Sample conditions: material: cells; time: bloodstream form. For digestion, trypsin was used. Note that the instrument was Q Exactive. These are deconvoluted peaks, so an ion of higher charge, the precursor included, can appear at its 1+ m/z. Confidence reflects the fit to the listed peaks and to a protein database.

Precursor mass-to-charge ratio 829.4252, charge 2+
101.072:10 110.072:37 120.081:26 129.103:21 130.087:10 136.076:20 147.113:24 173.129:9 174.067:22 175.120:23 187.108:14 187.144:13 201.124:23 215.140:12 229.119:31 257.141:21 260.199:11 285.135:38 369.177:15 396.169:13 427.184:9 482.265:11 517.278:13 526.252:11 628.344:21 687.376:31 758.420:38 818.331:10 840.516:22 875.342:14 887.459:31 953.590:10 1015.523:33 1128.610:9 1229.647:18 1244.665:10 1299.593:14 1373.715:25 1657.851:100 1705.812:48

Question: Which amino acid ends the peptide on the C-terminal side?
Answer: Residue: lysine (K).

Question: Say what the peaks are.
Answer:
110.072 → Imm-H
120.081 → Imm-F
129.103 → y1-18
130.087 → y1-17
147.113 → y1
257.141 → a2
260.199 → y2
285.135 → b2
396.169 → b3-18
818.331 → b6
840.516 → y8
875.342 → b7
953.590 → y9
1244.665 → y11
1299.593 → b11
1373.715 → y12
1657.851 → precursor

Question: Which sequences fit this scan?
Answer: HFEMC[Carbamidomethyl]LGPVIDVLK
Match confidence: 0.99

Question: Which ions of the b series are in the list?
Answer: b2, b6, b7 and b11.

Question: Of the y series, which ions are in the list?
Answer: y1, y2, y8, y9, y11 and y12.

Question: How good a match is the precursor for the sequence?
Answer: The theoretical m/z is 829.4257, which gives an error of -0.6 ppm.